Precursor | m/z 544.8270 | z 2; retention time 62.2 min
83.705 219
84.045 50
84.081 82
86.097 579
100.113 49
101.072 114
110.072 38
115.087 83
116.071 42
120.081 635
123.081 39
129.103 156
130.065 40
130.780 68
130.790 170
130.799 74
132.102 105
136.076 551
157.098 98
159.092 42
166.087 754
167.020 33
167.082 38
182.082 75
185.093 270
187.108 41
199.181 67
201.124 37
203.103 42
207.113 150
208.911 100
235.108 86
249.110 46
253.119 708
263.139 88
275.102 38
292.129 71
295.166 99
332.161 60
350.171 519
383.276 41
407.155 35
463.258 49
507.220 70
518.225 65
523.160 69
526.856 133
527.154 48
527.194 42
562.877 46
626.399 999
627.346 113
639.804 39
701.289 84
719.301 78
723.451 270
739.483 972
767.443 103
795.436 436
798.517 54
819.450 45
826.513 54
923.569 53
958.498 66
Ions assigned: y(1) +F = 166.09; y(2) +S = 253.12; y(3) +P = 350.17; y(4) +I = 463.26; b(3) +ILR = 383.28; b(5) +KD = 626.40; b(6) +I = 739.48; b(8) +PS = 923.57; y(2)-18 = 235.11; y(3)-18 = 332.16; a(2) = 199.18; internal PS-28 = 157.10; internal PS-18 = 167.08; internal PS = 185.09; imm(K-17) = 84.08; imm(L/I) = 86.10; imm(F) = 120.08
Candidate: ILRKDIPSF
P(correct): 99%
PTMs: none
Formula: C51H85N13O13
Calculated monoisotopic mass: 1087.6390 Da
Precursor error: +0.4 ppm
Bonds covered: 5 of 8
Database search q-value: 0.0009
Organism: Homo sapiens

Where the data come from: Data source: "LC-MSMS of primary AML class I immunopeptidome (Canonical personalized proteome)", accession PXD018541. The sample was sourced from Homo sapiens. Take into account that no protease digestion was applied to these peptides. Source instrument: Q Exactive HF.